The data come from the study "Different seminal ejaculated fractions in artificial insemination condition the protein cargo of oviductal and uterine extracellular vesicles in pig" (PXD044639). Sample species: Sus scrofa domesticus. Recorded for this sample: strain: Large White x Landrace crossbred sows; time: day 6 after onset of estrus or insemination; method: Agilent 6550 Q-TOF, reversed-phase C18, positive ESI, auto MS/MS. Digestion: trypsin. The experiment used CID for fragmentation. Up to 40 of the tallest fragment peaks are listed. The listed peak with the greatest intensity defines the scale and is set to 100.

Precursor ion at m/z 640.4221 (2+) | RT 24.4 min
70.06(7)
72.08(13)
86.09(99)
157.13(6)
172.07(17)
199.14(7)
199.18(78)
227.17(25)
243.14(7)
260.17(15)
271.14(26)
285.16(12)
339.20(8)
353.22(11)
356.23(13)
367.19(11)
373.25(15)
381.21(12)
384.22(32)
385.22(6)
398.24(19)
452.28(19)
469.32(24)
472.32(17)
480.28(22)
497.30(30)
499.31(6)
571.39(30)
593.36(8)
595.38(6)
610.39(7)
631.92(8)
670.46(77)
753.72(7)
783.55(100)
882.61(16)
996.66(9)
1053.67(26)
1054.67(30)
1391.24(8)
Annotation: y4+ = 472.32; y5+ +V = 571.39; y6+ +V = 670.46; y7+ +I = 783.55; y8+ +V = 882.61; y9+ +N = 996.66; y10+ +G = 1053.67; b2+ +LL = 227.17; b4+ +GN = 398.24; b5+ +V = 497.30; b6+ +I = 610.39; b4-NH3+ = 381.21; b5-NH3+ = 480.28; b6-NH3+ = 593.36; a2+ = 199.18; internal-GN = 172.07; internal-VV = 199.14; internal-GNV = 271.14; internal-LGN = 285.16; internal-LGNV = 384.22; V immonium = 72.08; L/I immonium = 86.09; y10+ isotope = 1054.67
Best candidate: LLGNVIVVILAR, probability 0.99
Molecular formula: C60H110N16O14; Intensity explained: 80%; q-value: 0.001; Protein: Globin domain-containing protein (LOC100515788, A0A8D1K732); Observed mass: 1278.830 Da; Residues the ladder does not order: I9-R12